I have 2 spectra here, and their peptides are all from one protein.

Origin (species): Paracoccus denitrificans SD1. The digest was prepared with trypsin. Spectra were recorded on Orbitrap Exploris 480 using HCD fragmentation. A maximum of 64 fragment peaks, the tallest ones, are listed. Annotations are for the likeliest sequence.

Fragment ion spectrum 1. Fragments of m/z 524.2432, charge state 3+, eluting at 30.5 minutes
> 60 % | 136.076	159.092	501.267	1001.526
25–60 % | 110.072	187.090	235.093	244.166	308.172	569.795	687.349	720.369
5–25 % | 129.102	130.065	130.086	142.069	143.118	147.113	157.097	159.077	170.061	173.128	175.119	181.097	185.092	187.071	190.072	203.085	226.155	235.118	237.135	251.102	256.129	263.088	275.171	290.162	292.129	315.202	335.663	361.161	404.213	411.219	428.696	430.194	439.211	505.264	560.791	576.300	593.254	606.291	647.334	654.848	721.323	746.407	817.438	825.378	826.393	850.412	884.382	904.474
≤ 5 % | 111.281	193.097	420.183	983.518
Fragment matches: 147.11 [y1 +K]; 244.17 [y2 +P]; 315.20 [y3 +A]; 501.27 [y5 +GE]; 687.35 [y6 +W]; 850.41 [y7 +Y]; 292.13 [b2 +YQ]; 606.29 [b5 +KN[Deamidated]A]; 721.32 [b6 +D]; 361.16 [b6^2]; 884.38 [b7 +Y]; 129.10 [y1-18]; 130.09 [y1-17]; 226.16 [y2-18]; 335.66 [y6-17^2]; 430.19 [int KN[Deamidated]AD]; 136.08 [immonium Y]; 159.09 [immonium W]
What it could be:
- YQKN[Deamidated]ADYWGEAPK (0.95)

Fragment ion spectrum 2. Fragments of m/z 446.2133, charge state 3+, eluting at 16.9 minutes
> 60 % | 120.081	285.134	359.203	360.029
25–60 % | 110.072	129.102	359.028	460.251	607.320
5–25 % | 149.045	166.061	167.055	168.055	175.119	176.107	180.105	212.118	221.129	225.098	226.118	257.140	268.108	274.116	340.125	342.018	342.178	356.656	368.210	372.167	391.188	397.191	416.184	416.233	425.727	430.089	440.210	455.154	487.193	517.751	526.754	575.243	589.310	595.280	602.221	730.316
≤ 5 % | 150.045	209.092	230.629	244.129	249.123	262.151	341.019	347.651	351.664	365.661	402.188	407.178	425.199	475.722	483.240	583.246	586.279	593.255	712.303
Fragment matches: 175.12 [y1 +R]; 262.15 [y2 +S]; 359.20 [y3 +P]; 180.11 [y3^2]; 460.25 [y4 +T]; 230.63 [y4^2]; 607.32 [y5 +F]; 368.21 [y6^2 +K]; 425.73 [y7^2 +D]; 483.24 [y8^2 +N[Deamidated]]; 526.75 [y9^2 +S]; 595.28 [y10^2 +H]; 397.19 [y10^3]; 285.13 [b2 +FH]; 372.17 [b3 +S]; 487.19 [b4 +N[Deamidated]]; 602.22 [b5 +D]; 730.32 [b6 +K]; 365.66 [b6^2]; 342.18 [y3-17]; 589.31 [y5-18]; 517.75 [y9-18^2]; 586.28 [y10-18^2]; 712.30 [b6-18]; 356.66 [b6-18^2]; 257.14 [a2]; 440.21 [p-18^3]; 221.13 [int FT-28]; 225.10 [int HS]; 244.13 [int DK]; 249.12 [int FT]; 340.13 [int HSN[Deamidated]]; 455.15 [int HSN[Deamidated]D]; 110.07 [immonium H]; 120.08 [immonium F]
What it could be:
- FHSN[Deamidated]DKFTPSR (0.99)

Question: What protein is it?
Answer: Extracellular solute-binding protein, family 5 (Pden_1671, A1B2M4).

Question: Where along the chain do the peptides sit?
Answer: FHSNDKFTPSR (101-111), YQKNADYWGEAPK (227-239).

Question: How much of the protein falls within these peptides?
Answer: 4% coverage, from 24 of 538 residues.